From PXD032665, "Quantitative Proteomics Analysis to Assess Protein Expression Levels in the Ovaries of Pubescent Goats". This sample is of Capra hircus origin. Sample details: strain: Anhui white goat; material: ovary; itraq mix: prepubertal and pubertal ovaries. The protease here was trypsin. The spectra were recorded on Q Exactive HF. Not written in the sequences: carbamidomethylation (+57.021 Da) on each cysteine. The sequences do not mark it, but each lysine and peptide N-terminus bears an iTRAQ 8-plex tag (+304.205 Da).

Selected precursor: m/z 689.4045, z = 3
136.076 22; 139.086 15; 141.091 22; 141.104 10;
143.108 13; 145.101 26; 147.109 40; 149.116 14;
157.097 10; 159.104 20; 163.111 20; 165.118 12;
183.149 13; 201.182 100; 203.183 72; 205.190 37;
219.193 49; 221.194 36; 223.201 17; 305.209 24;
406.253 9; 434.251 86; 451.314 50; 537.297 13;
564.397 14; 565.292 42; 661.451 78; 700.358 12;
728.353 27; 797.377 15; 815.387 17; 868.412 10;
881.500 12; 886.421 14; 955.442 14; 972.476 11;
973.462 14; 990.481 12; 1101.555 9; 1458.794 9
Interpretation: EMYSASKPLK
P(correct): 99%
PTMs: only the fixed ones | Elemental formula: C72[13C]21H156N21[15N]3O25S | Calculated monoisotopic mass: 2065.2010 Da | Mass error: -4.5 ppm | Matched intensity: 44% | Cleavages seen: 9 of 9 | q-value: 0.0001 | Measured neutral mass: 2065.192 Da
Fragment matches: 136.076 -> immonium Y, 305.209 -> whole tag, 406.253 -> a1+, 434.251 -> b1+, 451.314 -> y1+, 537.297 -> a2+, 564.397 -> y2+, 565.292 -> b2+, 661.451 -> y3+, 700.358 -> a3+, 728.353 -> b3+, 797.377 -> b4-H2O+, 815.387 -> b4+, 868.412 -> b5-H2O+, 886.421 -> b5+, 955.442 -> b6-H2O+, 973.462 -> b6+